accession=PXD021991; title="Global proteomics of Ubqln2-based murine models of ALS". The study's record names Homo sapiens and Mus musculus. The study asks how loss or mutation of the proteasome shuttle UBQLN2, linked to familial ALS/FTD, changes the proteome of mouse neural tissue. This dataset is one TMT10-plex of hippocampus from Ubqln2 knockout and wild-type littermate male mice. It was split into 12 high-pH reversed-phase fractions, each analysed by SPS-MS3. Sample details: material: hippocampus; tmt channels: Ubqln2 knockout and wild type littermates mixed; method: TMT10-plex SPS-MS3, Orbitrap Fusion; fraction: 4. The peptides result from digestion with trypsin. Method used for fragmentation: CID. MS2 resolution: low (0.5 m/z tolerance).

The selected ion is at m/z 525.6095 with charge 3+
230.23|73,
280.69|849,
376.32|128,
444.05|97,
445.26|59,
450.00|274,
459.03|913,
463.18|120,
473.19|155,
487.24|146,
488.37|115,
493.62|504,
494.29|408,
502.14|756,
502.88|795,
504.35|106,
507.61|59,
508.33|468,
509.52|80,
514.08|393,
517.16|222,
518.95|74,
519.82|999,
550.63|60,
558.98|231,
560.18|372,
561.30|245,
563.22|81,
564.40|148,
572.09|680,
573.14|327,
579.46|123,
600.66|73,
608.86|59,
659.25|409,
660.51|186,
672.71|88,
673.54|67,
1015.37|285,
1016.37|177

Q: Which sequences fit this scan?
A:
1. TEEVLSPDGSPSK[TMT6plex]	firm, 99%

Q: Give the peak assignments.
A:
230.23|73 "b4(2+)",
280.69|849 "y3(2+)",
376.32|128 "y1",
444.05|97 "none",
445.26|59 "none",
450.00|274 "none",
459.03|913 "b4 or y7(2+)",
463.18|120 "y2",
473.19|155 "none",
487.24|146 "none",
488.37|115 "none",
493.62|504 "none",
494.29|408 "none",
502.14|756 "y8(2+)",
502.88|795 "none",
504.35|106 "none",
507.61|59 "none",
508.33|468 "b10(2+)",
509.52|80 "none",
514.08|393 "none",
517.16|222 "none",
518.95|74 "none",
519.82|999 "parent-18(3+)",
550.63|60 "none",
558.98|231 "y9(2+)",
560.18|372 "y3",
561.30|245 "none",
563.22|81 "none",
564.40|148 "none",
572.09|680 "b5",
573.14|327 "b5 isotope",
579.46|123 "none",
600.66|73 "b12(2+)",
608.86|59 "none",
659.25|409 "b6",
660.51|186 "none",
672.71|88 "y11(2+)",
673.54|67 "none",
1015.37|285 "b10",
1016.37|177 "b10 isotope"

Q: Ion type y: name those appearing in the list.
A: y1, y2, y3, y8, y9 and y11.

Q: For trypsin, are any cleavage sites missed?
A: None.